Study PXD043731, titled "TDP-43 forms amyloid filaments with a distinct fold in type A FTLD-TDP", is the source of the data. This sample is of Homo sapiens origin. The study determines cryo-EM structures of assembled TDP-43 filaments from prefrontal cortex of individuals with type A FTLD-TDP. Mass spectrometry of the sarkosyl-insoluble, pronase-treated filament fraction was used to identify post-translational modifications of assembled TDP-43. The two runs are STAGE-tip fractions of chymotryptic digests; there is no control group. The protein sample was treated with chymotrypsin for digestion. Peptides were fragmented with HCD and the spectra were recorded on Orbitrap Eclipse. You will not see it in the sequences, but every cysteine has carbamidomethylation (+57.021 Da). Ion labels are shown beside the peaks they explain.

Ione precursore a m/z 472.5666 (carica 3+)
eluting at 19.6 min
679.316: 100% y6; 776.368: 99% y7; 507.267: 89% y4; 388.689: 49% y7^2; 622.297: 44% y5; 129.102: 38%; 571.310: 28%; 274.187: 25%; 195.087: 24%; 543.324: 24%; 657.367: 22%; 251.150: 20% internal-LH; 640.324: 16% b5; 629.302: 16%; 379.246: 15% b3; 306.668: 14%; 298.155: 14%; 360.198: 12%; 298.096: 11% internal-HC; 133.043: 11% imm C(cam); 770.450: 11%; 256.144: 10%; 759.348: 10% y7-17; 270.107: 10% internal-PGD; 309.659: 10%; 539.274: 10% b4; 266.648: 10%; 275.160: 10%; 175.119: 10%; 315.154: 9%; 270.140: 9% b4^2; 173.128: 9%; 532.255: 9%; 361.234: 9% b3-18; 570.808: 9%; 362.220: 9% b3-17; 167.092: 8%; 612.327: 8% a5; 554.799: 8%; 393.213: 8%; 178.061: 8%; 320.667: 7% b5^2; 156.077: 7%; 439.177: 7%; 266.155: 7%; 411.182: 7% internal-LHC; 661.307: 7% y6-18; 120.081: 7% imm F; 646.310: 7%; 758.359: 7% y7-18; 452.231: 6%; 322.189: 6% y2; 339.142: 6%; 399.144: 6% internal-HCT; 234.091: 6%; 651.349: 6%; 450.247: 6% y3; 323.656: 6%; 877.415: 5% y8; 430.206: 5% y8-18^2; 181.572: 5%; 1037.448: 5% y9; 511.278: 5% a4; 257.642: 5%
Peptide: KLHCTPGDGQRF
Probability: 0.99
Modifications: only the fixed ones
Elemental formula: C60H94N20O18S
Precursor error: +0.3 ppm
Share of listed intensity explained: 59%
Protein: 2',5'-phosphodiesterase 12 (PDE12, Q6L8Q7)
Observed mass: 1414.678 Da
Order not shown by the fragments: K1-H3, R11-F12